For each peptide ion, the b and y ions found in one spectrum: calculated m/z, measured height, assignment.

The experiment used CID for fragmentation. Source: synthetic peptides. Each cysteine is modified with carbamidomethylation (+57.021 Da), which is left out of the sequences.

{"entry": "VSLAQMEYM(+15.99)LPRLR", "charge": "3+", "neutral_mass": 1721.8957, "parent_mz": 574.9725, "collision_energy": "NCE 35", "mz": [175.119, 187.108, 271.182, 288.203, 300.192, 327.724, 371.229, 401.242, 444.304, 482.773, 499.287, 541.357, 547.295, 612.815, 630.328, 654.441, 676.844, 712.363, 718.357, 759.371, 768.905, 801.476, 812.421, 922.434, 964.540, 1069.469, 1093.582, 1182.553], "rel": [1, 3, 1, 1, 3, 4, 6, 2, 2, 6, 4, 3, 34, 23, 1, 1, 59, 100, 2, 2, 86, 1, 51, 1, 1, 1, 1, 1], "assignment": ["y1", "b2", "y4^2+", "y2", "b3", "y5^2+", "b4", "y6^2+", "y3", "y7^2+", "b5", "y4", "y8^2+", "y9^2+", "b6", "y5", "y10^2+", "y11^2+", "b12^2+", "b7", "y12^2+", "y6", "y13^2+", "b8", "y7", "b9", "y8", "b10"]}

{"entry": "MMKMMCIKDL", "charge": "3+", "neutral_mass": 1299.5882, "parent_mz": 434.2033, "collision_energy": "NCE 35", "mz": [132.102, 188.116, 196.095, 244.658, 247.129, 263.088, 324.673, 327.136, 375.224, 390.193, 391.183, 407.151, 455.713, 463.693, 488.308, 519.761, 522.224, 527.741, 585.254, 585.281, 648.339, 653.264, 779.379, 813.295, 910.419, 926.379, 1038.514, 1054.474], "rel": [1, 1, 1, 1, 1, 2, 1, 1, 2, 1, 1, 3, 1, 1, 3, 43, 1, 1, 100, 100, 2, 1, 1, 1, 1, 1, 1, 1], "assignment": ["y1", "y3^2+", "b3^2+", "y4^2+", "y2", "b2", "y5^2+", "b5^2+", "y3", "y6^2+", "b3", "b6^2+", "y7^2+", "b7^2+", "y4", "y8^2+", "b4", "b8^2+", "b9^2+", "y9^2+", "y5", "b5", "y6", "b6", "y7", "b7", "y8", "b8"]}

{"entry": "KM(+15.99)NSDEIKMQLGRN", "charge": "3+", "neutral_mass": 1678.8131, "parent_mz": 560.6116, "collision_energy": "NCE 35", "mz": [230.137, 239.110, 276.138, 289.162, 294.167, 346.183, 359.687, 361.145, 390.181, 423.734, 459.267, 477.213, 480.276, 481.734, 544.798, 547.254, 587.326, 592.240, 602.311, 611.284, 645.827, 667.826, 696.336, 702.849, 718.366, 721.282, 774.387, 776.366, 834.366, 846.461, 959.545, 962.461, 1088.588, 1093.502, 1203.615, 1290.647, 1404.690], "rel": [2, 1, 3, 2, 1, 32, 9, 3, 5, 20, 32, 5, 81, 9, 23, 14, 39, 14, 6, 8, 4, 7, 4, 29, 81, 36, 18, 100, 36, 13, 1, 11, 1, 1, 1, 1, 1], "assignment": ["y4^2+", "b4^2+", "b2", "y2", "y5^2+", "y3", "y6^2+", "b6^2+", "b3", "y7^2+", "y4", "b4", "y8^2+", "b8^2+", "y9^2+", "b9^2+", "y5", "b5", "y10^2+", "b10^2+", "y11^2+", "b11^2+", "b12^2+", "y12^2+", "y6", "b6", "b13^2+", "y13^2+", "b7", "y7", "y8", "b8", "y9", "b9", "y10", "y11", "y12"]}

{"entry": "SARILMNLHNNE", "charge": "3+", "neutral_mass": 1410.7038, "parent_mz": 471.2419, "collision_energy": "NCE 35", "mz": [148.060, 159.076, 214.634, 257.106, 262.103, 271.176, 315.178, 336.697, 370.670, 376.146, 393.718, 428.262, 436.190, 450.260, 492.732, 513.205, 518.790, 541.346, 549.274, 575.811, 626.289, 627.325, 632.833, 662.843, 672.386, 740.332, 786.429, 871.373, 899.513], "rel": [13, 7, 2, 47, 8, 27, 5, 72, 15, 5, 30, 21, 33, 90, 3, 19, 22, 45, 9, 32, 22, 25, 100, 4, 31, 31, 7, 5, 1], "assignment": ["y1", "b2", "b4^2+", "y4^2+", "y2", "b5^2+", "b3", "b6^2+", "y6^2+", "y3", "b7^2+", "b4", "y7^2+", "b8^2+", "y8^2+", "y4", "b9^2+", "b5", "y9^2+", "b10^2+", "y5", "y10^2+", "b11^2+", "y11^2+", "b6", "y6", "b7", "y7", "b8"]}

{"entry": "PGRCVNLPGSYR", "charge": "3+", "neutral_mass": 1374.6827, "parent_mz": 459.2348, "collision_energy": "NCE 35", "mz": [155.081, 156.095, 175.119, 213.111, 236.110, 285.644, 290.148, 311.183, 338.182, 342.666, 346.690, 399.208, 425.214, 447.734, 453.246, 471.213, 476.245, 482.236, 519.761, 570.282, 579.289, 601.293, 611.311, 639.822, 684.325, 692.373, 797.409, 806.416, 905.484, 1065.515], "rel": [1, 1, 1, 2, 1, 2, 61, 1, 1, 17, 4, 47, 4, 13, 25, 1, 1, 15, 1, 3, 100, 1, 1, 9, 6, 4, 21, 1, 1, 1], "assignment": ["b2", "b3^2+", "y1", "y3^2+", "b4^2+", "b5^2+", "y5^2+", "b3", "y2", "b6^2+", "y6^2+", "b7^2+", "y3", "b8^2+", "y8^2+", "b4", "b9^2+", "y4", "b10^2+", "b5", "y5", "b11^2+", "y10^2+", "y11^2+", "b6", "y6", "b7", "y7", "y8", "y9"]}